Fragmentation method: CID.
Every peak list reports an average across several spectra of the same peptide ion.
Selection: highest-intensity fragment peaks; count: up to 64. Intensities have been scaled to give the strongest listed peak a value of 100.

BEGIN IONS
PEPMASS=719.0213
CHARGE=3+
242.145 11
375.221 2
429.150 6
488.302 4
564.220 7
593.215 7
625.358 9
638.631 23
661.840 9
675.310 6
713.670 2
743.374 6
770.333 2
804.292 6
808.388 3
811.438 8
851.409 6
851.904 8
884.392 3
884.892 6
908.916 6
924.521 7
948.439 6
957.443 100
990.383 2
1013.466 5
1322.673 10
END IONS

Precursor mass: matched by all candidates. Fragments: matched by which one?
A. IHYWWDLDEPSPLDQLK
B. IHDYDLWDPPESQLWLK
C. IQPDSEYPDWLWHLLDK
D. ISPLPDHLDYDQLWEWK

The answer is C, IQPDSEYPDWLWHLLDK. Counting the matched b and y ions gives 3 for A, 1 for B, 12 for C and 0 for D.

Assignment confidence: confident, 99%
Identified fragments:
- 242.15: b2
- 375.22: y3
- 429.15: int PDSE
- 488.30: y4
- 625.36: y5
- 638.63: y15^3
- 661.84: y10^2
- 743.37: y11^2
- 811.44: y6
- 851.41: y13^2
- 851.90: y13^2+i
- 908.92: y14^2
- 924.52: y7
- 948.44: y15-H2O^2
- 957.44: y15^2
- 1322.67: y10